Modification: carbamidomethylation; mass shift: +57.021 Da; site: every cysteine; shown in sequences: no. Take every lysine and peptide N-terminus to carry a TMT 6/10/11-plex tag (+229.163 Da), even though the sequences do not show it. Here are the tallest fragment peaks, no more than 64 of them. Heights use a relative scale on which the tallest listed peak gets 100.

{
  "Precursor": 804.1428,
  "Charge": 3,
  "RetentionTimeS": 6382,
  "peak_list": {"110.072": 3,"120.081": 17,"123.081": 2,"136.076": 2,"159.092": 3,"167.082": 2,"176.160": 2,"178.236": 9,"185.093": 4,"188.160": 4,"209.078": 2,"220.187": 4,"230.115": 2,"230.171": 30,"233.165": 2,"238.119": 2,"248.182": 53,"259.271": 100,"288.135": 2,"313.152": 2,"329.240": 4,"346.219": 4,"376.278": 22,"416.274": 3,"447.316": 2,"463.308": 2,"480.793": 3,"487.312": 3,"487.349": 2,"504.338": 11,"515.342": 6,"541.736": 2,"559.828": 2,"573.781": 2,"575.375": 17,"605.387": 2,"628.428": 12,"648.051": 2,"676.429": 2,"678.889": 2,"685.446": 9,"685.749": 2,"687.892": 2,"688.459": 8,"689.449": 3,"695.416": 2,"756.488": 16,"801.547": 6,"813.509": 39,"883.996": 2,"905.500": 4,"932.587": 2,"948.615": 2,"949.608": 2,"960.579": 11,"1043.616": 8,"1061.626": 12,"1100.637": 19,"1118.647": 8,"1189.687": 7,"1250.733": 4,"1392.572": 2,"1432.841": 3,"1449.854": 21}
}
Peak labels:
376.278 y1
504.338 y2
575.375 y3
688.459 y4
801.547 y5
948.615 y6
329.240 b1
416.274 b2
515.342 b3
628.428 b4
685.446 b5
756.488 b6
813.509 b7
960.579 b8
1061.626 b9
1118.647 b10
1189.687 b11
487.312 y2-NH3
1432.841 y12-H2O
1043.616 b9-H2O
1100.637 b10-H2O
487.349 a3
932.587 a8
230.115 TGA internal
120.081 imm F
230.171 whole tag
Top hit: VSVIGAGFTGATTAFLIAQK 99%
Modifications: only the fixed ones
Bonds covered: 17 of 19
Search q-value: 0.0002
Source protein: Malate dehydrogenase (mdh, P49814)
Position in protein: 8-27
Neutral mass: 2409.407 Da
Order taken from the database: T12-A14

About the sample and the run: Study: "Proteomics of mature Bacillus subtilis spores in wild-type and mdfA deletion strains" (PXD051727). Origin (species): Bacillus subtilis PY79. Spores lysed in 8 M urea, reduced with TCEP, alkylated with chloroacetamide, digested with LysC and trypsin, C18 desalted, TMT10plex labelled, high-pH reversed-phase fractionated into 8 fractions; nano-UPLC C18 with Orbitrap Fusion Lumos HCD data-dependent acquisition. The sample: strain: PY79; material: mature spores; extract: high pH reversed-phase peptide fraction; fraction: 8. The protease used was trypsin.